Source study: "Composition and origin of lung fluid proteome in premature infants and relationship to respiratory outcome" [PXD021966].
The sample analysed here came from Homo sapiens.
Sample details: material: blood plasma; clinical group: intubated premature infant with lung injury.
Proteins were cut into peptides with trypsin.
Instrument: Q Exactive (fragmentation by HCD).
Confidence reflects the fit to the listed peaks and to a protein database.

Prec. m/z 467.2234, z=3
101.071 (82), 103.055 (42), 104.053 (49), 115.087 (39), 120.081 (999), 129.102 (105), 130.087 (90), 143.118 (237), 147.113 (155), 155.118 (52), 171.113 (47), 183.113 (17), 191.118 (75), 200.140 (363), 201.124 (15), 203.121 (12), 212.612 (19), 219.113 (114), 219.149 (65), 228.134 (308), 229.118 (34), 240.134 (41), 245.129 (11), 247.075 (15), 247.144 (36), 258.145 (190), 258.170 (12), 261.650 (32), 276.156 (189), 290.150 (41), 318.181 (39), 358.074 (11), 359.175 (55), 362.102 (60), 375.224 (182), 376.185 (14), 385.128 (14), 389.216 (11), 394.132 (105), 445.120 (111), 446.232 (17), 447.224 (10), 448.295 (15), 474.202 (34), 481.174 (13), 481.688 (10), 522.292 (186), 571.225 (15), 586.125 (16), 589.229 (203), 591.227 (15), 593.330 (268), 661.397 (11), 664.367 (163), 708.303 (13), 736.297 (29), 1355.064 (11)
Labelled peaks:
101.071 a1
104.053 imm(M)
120.081 imm(F)
129.102 y1-H2O
130.087 y1-NH3
147.113 y1
191.118 FA-CO internal
200.140 a2
201.124 VE-CO internal
219.113 FA internal
219.149 FV-CO internal
228.134 b2
229.118 VE internal
247.075 MD internal
247.144 FV internal
258.145 y2-H2O
261.650 y4^2+
276.156 y2
290.150 FAA internal
318.181 AFV internal
359.175 b3
362.102 MDD internal
375.224 y3
376.185 FVE internal
389.216 AAFV internal
447.224 AFVE internal
474.202 b4
522.292 y4
589.229 b5
593.330 y5
664.367 y6
708.303 a6
736.297 b6
Possible sequences: {"(cam)-AVMDDFAAFVEK": 0.75}
Neutral mass: 1398.648 Da